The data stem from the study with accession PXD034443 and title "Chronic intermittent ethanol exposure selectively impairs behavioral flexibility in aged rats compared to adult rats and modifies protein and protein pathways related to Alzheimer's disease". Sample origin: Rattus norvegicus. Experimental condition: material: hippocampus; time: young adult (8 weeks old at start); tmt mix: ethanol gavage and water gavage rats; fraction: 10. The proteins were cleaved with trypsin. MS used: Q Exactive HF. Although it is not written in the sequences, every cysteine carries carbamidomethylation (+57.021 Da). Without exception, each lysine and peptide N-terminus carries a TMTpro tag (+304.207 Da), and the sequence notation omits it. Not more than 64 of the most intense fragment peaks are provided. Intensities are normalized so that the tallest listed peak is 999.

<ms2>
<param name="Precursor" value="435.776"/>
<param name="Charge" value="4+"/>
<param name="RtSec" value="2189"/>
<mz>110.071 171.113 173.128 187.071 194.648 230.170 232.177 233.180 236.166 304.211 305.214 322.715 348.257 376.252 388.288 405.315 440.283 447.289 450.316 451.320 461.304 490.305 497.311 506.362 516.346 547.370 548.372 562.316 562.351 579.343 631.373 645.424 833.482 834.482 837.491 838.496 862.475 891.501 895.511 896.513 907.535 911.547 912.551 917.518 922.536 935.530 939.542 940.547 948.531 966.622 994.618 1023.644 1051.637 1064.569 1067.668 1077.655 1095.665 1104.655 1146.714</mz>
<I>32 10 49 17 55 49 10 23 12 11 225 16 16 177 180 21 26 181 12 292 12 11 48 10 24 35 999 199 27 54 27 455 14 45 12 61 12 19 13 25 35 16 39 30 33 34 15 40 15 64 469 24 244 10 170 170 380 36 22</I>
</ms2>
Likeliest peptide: AAN[Deamidated]KTPPK
Assignment confidence: 0.99
Close rivals: nothing close
Modifications: deamidation on N3; Formula: C60[13C]21H137N13[15N]6O21; Calculated mass: 1739.0763 Da; Organism: Rattus norvegicus; Measured neutral mass: 1739.075 Da; Order not shown by the fragments: none
Marked peaks: y1 (451.320) | y2 (548.372) | y3 (645.424) | b1 (376.252) | b2 (447.289) | b3 (562.316) | b4 (994.618) | b5 (1095.665) | b5-H2O (1077.655) | a1 (348.257) | a4 (966.622) | a5 (1067.668) | internal AN[Deamidated] (187.071) | tag ion (305.214)